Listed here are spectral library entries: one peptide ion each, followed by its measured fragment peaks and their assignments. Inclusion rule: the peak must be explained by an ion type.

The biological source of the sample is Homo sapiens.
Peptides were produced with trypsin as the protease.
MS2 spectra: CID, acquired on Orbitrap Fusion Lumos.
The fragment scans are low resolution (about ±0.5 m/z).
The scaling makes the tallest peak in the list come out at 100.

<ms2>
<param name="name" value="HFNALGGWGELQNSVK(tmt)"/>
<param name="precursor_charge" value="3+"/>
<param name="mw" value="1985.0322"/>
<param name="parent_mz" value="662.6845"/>
<mz>376.22 377.17 475.33 535.28 562.27 640.28 645.28 646.93 676.51 702.40 712.74 756.49 797.09 806.03 883.37 1069.55</mz>
<i>100 8 43 10 21 9 11 37 28 15 22 69 77 69 11 16</i>
<ann>"y1" "y1 M+1" "y2" "b10++" "y3" "b6" "y9++" "b12-H2O++" "y4" "y11++" "b13++" "b14++" "b15-H2O++" "b15++" "b8" "b10"</ann>
</ms2>
Posterior probability: 99%